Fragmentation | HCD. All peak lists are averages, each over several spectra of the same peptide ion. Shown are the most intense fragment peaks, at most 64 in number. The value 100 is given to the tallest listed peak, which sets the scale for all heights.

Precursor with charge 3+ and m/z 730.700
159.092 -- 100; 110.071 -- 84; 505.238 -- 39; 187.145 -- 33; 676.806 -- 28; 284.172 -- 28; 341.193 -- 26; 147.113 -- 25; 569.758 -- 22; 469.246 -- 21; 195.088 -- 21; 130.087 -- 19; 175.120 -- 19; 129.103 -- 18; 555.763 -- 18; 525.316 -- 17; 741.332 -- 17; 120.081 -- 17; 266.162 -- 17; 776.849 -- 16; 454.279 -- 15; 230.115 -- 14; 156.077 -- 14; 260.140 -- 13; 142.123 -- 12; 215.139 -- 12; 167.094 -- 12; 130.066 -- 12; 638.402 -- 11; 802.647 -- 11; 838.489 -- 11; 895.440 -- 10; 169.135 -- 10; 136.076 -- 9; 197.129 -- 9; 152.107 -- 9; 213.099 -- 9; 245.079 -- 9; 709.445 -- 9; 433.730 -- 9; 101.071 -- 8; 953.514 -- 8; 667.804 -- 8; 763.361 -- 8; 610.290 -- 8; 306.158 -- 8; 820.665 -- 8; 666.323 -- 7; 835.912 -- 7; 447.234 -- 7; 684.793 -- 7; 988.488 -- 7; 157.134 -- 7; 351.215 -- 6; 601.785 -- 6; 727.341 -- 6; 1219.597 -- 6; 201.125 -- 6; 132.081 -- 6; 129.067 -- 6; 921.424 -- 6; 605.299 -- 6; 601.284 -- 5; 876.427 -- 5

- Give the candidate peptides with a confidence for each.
  LTWTQLLDEVDEALALGHK with a potassium ion in place of a proton (+37.956 Da); the site is not settled - 99%

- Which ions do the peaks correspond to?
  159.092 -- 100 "imm. W"; 110.071 -- 84 "imm. H"; 505.238 -- 39 "unassigned"; 187.145 -- 33 "a2"; 676.806 -- 28 "unassigned"; 284.172 -- 28 "y2"; 341.193 -- 26 "y3"; 147.113 -- 25 "y1"; 569.758 -- 22 "unassigned"; 469.246 -- 21 "unassigned"; 195.088 -- 21 "internal-GH"; 130.087 -- 19 "y1-17"; 175.120 -- 19 "unassigned"; 129.103 -- 18 "y1-18"; 555.763 -- 18 "unassigned"; 525.316 -- 17 "y5"; 741.332 -- 17 "unassigned"; 120.081 -- 17 "unassigned"; 266.162 -- 17 "y2-18"; 776.849 -- 16 "unassigned"; 454.279 -- 15 "y4"; 230.115 -- 14 "internal-TQ"; 156.077 -- 14 "unassigned"; 260.140 -- 13 "unassigned"; 142.123 -- 12 "unassigned"; 215.139 -- 12 "b2"; 167.094 -- 12 "internal-GH-28"; 130.066 -- 12 "unassigned"; 638.402 -- 11 "y6"; 802.647 -- 11 "unassigned"; 838.489 -- 11 "y8"; 895.440 -- 10 "y16^2+"; 169.135 -- 10 "unassigned"; 136.076 -- 9 "unassigned"; 197.129 -- 9 "b2-18"; 152.107 -- 9 "unassigned"; 213.099 -- 9 "unassigned"; 245.079 -- 9 "internal-DE"; 709.445 -- 9 "y7"; 433.730 -- 9 "unassigned"; 101.071 -- 8 "imm. Q"; 953.514 -- 8 "y9"; 667.804 -- 8 "y12^2+"; 763.361 -- 8 "unassigned"; 610.290 -- 8 "unassigned"; 306.158 -- 8 "unassigned"; 820.665 -- 8 "unassigned"; 666.323 -- 7 "unassigned"; 835.912 -- 7 "y15-18^2+"; 447.234 -- 7 "unassigned"; 684.793 -- 7 "unassigned"; 988.488 -- 7 "y17^2+"; 157.134 -- 7 "unassigned"; 351.215 -- 6 "unassigned"; 601.785 -- 6 "unassigned"; 727.341 -- 6 "unassigned"; 1219.597 -- 6 "b10-18"; 201.125 -- 6 "unassigned"; 132.081 -- 6 "unassigned"; 129.067 -- 6 "unassigned"; 921.424 -- 6 "unassigned"; 605.299 -- 6 "unassigned"; 601.284 -- 5 "unassigned"; 876.427 -- 5 "unassigned"

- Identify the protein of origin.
  5-methyltetrahydropteroyltriglutamate--homocysteine methyltransferase (metE, P25665), residues 138 to 156.

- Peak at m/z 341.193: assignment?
  At m/z 341.193: y3, corresponding to the last 3 residues (GHK), charge 1+.

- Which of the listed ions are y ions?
  y1, y2, y3, y4, y5, y6, y7, y8, y9, y12, y16 and y17.